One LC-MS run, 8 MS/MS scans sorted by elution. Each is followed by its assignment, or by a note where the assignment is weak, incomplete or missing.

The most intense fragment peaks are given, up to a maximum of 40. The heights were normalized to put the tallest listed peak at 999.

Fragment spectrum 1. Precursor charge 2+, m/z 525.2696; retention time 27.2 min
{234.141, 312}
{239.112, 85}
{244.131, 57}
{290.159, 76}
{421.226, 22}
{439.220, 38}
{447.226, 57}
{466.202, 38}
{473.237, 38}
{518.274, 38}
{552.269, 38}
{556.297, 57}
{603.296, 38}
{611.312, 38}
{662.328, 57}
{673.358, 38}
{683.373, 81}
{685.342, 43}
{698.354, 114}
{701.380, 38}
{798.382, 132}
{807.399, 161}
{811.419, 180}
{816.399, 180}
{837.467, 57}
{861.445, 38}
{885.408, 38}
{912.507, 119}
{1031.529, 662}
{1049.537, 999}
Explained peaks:
  234.141 y2
  611.312 y5
  811.419 y7
  239.112 b2
  816.399 b7
  421.226 b4-H2O
  798.382 b7-H2O
  885.408 b8-H2O
Best hit: HTLSYVDSK
Confidence: 90%

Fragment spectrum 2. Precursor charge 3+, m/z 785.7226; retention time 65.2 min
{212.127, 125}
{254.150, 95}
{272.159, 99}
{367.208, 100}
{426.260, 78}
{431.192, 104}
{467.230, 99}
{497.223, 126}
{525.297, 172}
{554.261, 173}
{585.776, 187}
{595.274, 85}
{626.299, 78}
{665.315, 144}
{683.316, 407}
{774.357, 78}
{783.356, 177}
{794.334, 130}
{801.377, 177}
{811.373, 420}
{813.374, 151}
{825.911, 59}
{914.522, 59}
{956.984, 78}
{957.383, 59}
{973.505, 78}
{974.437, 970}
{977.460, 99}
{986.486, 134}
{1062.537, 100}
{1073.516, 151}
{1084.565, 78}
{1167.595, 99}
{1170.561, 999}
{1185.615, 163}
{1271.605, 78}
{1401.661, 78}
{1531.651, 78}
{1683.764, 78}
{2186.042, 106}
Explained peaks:
  467.230 y3
  554.261 y4
  683.316 y5
  811.373 y6
  974.437 y7
  1073.516 y8
  1170.561 y9
  585.776 y9++
  1271.605 y10
  794.334 y13++
  272.159 b3
  1084.565 b11
  1185.615 b12
  957.383 y7-NH3
  977.460 y17-NH3++
  254.150 b3-H2O
  525.297 b6-H2O
  1167.595 b12-H2O
Best hit: VATIGTKPDSNTPVYQESYER
Confidence: 90%

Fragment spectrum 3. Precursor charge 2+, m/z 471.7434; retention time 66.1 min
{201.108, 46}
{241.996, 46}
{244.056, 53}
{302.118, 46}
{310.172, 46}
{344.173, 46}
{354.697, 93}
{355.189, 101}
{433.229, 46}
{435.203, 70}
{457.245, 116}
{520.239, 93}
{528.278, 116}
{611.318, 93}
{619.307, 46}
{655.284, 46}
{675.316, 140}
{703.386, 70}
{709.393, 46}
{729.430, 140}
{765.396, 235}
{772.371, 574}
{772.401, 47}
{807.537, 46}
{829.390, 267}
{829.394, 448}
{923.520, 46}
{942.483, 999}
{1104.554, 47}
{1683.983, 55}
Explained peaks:
  310.172 y2
  457.245 y3
  528.278 y4
  675.316 y5
  772.371 y6
  829.390 y7
  611.318 y5-CH4SO
  765.396 y7-CH4SO
  302.118 int(GPM(ox))
Best hit: LGPM(ox)AFYK
Confidence: 99%

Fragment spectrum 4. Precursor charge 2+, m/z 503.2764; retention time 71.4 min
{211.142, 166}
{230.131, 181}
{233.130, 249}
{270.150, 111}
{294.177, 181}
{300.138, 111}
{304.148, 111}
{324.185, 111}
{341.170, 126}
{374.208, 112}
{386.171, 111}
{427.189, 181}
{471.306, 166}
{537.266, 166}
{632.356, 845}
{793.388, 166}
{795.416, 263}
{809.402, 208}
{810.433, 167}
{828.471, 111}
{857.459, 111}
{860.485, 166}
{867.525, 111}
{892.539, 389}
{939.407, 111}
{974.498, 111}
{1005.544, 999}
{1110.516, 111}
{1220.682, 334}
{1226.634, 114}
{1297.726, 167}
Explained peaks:
  632.356 y5
  795.416 y6
  211.142 b2
  374.208 b3
  1005.544 parent
Best hit: LPYPLQM(ox)K
Confidence: 80%

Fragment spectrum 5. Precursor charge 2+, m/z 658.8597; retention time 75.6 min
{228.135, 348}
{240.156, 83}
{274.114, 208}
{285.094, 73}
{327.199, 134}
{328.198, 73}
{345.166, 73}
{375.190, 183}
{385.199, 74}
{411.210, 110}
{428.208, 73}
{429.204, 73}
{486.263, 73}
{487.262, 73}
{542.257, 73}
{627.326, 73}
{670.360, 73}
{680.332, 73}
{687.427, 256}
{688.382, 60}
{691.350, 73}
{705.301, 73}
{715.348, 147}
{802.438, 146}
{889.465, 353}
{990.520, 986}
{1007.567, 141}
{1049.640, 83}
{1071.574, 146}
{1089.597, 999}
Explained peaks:
  802.438 y7
  889.465 y8
  990.520 y9
  1089.597 y10
  228.135 b2
  327.199 b3
  486.263 y4-NH3
  1071.574 y10-H2O
Best hit: NIVTSDALQVEK
Confidence: 90%

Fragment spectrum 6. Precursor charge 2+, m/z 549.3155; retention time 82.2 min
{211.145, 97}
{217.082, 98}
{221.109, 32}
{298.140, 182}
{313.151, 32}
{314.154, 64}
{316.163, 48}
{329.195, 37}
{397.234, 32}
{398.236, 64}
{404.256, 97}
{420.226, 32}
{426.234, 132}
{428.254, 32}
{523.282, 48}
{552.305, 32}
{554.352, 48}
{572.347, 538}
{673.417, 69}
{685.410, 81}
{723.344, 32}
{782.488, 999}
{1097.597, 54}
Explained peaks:
  404.256 y4
  572.347 y6
  782.488 y8
  217.082 b2
  298.140 b3-H2O
  211.145 int(PI)
  313.151 int(PASG)
  426.234 int(PASGI)
Best hit: DTVPIPASGIK
Confidence: 90%

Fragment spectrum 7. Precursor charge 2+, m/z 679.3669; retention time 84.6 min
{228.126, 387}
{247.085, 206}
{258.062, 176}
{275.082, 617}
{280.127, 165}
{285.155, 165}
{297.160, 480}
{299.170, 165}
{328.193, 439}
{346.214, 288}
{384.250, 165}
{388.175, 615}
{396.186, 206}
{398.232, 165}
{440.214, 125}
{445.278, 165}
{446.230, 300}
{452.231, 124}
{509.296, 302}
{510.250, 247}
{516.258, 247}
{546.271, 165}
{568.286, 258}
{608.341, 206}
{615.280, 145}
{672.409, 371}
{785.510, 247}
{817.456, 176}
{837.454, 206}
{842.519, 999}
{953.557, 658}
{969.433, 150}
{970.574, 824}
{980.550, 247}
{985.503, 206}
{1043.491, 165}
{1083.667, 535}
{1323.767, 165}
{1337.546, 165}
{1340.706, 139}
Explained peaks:
  346.214 y3
  445.278 y4
  672.409 y6
  842.519 y8
  970.574 y9
  1083.667 y10
  275.082 b2
  388.175 b3
  328.193 y6-NH3++
  953.557 y9-NH3
  247.085 a2
Best hit: NC(cam)IQGLNLVQAK
Confidence: 99%

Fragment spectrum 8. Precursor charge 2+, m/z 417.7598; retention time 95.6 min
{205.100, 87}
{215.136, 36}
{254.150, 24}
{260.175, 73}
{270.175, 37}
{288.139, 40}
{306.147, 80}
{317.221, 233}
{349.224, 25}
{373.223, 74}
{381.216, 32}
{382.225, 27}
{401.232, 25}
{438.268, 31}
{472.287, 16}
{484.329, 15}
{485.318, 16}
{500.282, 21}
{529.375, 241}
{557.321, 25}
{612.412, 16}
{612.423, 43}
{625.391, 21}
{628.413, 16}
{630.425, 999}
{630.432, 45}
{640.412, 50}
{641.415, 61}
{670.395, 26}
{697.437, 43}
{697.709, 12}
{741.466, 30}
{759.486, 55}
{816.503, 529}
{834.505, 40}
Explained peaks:
  317.221 y3
  529.375 y5
  630.425 y6
  205.100 b2
  306.147 b3
  612.412 y6-H2O
  759.486 y7-H2O
  288.139 b3-H2O
  500.282 b5-H2O
  557.321 b6-H2O
  670.395 b7-H2O
Best hit: GFTLVGLK
Confidence: 90%

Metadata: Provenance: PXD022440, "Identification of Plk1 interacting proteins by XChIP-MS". The sample analysed here came from Xenopus laevis. Formaldehyde cross-linked nuclei, sonication, immunoprecipitation with anti-Plk1 or pre-immune serum on protein A Sepharose, short SDS-PAGE, in-gel trypsin digestion; nanoRSLC C18 75 cm, 180 min gradient, TripleTOF 4600, DDA top 20 CID. The sample: material: chromatin immunoprecipitate from sperm nuclei replicated in egg extract; extract: formaldehyde cross-linked chromatin immunoprecipitation, in-gel tryptic digest. The protease used was trypsin. These spectra were measured on TripleTOF 4600.